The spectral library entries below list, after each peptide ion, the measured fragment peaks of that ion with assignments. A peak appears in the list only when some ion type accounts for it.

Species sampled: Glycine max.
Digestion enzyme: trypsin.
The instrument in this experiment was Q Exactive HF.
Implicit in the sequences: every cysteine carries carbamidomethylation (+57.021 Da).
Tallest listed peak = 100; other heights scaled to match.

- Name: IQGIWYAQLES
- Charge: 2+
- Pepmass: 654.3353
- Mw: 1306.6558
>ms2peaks
101.071 <38> "imm. Q"
102.056 <34> "imm. E"
106.050 <36> "y1"
136.076 <100> "imm. Y"
159.091 <42> "imm. W"
214.155 <8> "a2"
217.082 <85> "y2-H2O"
225.124 <17> "b2-NH3"
242.150 <42> "b2"
299.171 <54> "b3"
313.187 <13> "int AQL"
330.165 <13> "y3-H2O"
357.191 <11> "int GIW"
363.165 <17> "int YAQ"
384.261 <13> "a4"
412.254 <8> "b4"
421.185 <9> "int WYA"
485.248 <11> "int QGIW"
598.333 <12> "b5"
733.400 <9> "a6"
761.399 <19> "b6"
832.441 <13> "b7"
Match probability: 99%